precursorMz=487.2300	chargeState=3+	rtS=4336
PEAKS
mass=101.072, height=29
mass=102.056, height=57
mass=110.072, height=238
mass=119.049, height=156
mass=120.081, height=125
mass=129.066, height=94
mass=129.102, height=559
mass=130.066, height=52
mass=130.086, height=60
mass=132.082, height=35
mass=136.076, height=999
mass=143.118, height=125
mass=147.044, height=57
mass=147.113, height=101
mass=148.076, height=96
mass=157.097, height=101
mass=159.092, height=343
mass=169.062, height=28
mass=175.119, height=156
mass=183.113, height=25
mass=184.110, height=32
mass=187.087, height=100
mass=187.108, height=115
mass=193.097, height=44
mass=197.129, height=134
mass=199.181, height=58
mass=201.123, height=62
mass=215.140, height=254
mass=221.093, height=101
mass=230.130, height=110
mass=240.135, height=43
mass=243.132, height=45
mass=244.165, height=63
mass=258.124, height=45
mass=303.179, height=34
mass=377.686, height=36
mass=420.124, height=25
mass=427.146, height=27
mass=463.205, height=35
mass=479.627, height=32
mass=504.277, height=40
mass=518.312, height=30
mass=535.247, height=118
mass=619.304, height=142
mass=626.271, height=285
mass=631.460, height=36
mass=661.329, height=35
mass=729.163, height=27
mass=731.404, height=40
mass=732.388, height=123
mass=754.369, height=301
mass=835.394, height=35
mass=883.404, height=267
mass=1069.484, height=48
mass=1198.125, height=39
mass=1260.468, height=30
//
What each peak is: y(1) +R at 175.12 | y(2) +Q at 303.18 | y(3) +C[+57.0215] at 463.21 | y(4) +Y at 626.27 | y(5) +K at 754.37 | y(5)(2+) at 377.69 | y(6) +E at 883.40 | y(7) +W at 1069.48 | y(7)(2+) at 535.25 | b(2) +YG at 221.09 | a(2) at 193.10 | int(GV-CO) at 129.10 | int(GV) at 157.10 | int(AW-CO) at 230.13 | int(AW) at 258.12 | immonium Q at 101.07 | immonium E at 102.06 | immonium Y at 136.08 | immonium W at 159.09
Call: YGVAWEKYC[+57.0215]QR (confidence 99%)
Modifications: carbamidomethylation on C9 | Chemical formula: C66H94N18O18S | Theoretical neutral mass: 1458.6714 Da | Error: -2.2 ppm | Cleavages seen: 8 of 10 | Source protein: Delta(14)-sterol reductase LBR (LBR, Q14739) | Protein positions: 595-605 | Observed mass: 1458.668 Da | Order not fixed by the main ion series: Y1-G2, V3-A4

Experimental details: Sample source (organism): Homo sapiens. The protease here was trypsin. Fragment ions were generated by HCD.